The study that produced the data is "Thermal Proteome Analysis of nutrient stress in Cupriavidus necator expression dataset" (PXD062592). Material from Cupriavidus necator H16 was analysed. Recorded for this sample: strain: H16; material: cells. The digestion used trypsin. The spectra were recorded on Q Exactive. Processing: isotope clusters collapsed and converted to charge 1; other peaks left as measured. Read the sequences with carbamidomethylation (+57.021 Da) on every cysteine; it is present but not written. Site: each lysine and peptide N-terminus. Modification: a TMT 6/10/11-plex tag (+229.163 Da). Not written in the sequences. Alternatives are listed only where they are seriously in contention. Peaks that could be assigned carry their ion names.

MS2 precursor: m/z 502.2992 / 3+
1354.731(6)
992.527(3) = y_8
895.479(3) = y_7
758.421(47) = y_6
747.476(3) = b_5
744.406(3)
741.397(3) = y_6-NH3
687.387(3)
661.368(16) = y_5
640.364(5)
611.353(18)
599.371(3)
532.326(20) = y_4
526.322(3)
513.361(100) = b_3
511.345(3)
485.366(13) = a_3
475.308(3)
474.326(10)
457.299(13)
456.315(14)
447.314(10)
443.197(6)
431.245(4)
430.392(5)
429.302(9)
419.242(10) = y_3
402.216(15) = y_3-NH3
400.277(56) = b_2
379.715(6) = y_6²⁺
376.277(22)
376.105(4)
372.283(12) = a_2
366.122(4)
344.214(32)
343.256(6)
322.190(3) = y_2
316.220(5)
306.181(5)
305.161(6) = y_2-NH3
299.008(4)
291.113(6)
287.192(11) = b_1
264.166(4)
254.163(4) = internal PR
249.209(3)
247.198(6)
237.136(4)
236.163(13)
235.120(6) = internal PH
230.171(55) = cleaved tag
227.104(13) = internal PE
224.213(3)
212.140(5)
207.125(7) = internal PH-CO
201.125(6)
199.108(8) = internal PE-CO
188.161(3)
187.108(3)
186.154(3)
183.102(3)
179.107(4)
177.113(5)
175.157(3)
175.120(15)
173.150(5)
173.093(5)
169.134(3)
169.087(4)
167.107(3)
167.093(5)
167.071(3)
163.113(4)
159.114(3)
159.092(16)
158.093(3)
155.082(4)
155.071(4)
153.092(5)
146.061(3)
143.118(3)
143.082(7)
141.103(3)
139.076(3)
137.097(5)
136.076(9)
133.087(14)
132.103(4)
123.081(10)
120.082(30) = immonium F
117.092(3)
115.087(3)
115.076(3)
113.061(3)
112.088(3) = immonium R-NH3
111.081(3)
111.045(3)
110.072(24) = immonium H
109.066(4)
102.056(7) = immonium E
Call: GLLPHPELPRF
Posterior probability: 0.99
Bonds covered: 9 of 10
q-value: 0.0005
From protein: FAD-binding protein (glcD1, Q0K752)
Location: 494-504
Species: Cupriavidus necator
Measured neutral mass: 1503.876 Da
Stretches of unproven order: R10-F11